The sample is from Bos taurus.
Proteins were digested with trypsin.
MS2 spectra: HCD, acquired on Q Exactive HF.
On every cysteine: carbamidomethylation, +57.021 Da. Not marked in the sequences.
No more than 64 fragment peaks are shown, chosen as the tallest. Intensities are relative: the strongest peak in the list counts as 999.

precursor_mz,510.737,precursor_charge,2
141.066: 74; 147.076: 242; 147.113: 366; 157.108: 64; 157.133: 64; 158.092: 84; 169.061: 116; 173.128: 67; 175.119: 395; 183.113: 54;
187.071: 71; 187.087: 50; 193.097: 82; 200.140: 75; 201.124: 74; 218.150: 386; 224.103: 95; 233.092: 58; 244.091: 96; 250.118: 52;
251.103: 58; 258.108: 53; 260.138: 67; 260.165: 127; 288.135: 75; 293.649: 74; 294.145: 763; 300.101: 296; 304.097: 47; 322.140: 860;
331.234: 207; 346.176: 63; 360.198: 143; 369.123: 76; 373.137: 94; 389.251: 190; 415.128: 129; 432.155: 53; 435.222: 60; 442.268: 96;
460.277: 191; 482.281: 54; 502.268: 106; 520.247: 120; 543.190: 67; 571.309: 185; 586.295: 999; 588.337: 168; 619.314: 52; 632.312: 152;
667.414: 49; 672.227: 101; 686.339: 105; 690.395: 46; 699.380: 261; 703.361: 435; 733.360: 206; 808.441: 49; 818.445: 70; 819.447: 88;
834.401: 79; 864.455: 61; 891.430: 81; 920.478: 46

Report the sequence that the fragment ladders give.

Precursor: m/z 510.737; charge: 2+; neutral mass: 1019.459 Da.

The y ions, taken from the C-terminus, build up from water plus a proton (19.018):
y1 147.113: +128.095 = K
y2 218.150: +71.037 = A
y3 331.234: +113.084 = L/I
y4 460.277: +129.043 = E
y5 588.337: +128.060 = Q
y6 703.361: +115.024 = D
y7 834.401: +131.040 = M
y8 891.430: +57.029 = G
The whole peptide (MH+) lies 129.04 above the last y ion, matching E

The sequence assigned to this spectrum is EGMDQELAK, and its computed mass is 1019.459 Da. The masses do not tell L from I, so that choice is not read from the ladders.

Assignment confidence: 99%
Peaks accounted for: y1 147.113; b2-H2O 169.061; b2 187.071; y2-H2O 200.140; y2-NH3 201.124; y2 218.150; b3-H2O 300.101; GMD internal 304.097; y3 331.234; DQE internal 373.137; b4-H2O 415.128; GMDQ internal 432.155; y4-H2O 442.268; y4 460.277; b5-H2O 543.190; y5-NH3 571.309; y5 588.337; b6-H2O 672.227; y6-NH3 686.339; y6 703.361; y7 834.401; y8 891.430